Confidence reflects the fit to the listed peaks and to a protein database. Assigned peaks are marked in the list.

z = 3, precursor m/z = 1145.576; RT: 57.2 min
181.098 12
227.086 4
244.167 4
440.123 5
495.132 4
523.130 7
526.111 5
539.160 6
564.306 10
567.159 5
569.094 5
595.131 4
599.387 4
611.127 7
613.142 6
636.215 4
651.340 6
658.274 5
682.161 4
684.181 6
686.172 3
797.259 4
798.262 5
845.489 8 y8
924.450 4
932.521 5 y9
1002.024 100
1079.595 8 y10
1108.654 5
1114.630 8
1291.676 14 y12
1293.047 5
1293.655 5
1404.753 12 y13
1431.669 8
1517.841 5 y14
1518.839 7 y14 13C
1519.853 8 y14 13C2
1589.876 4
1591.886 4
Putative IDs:
- [Acetyl]-EVFNNSPTNQEKMPTSAILPDFSGSVISNIR, 0.60

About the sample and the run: Sample organism: Homo sapiens. Precursor fragmentation: HCD.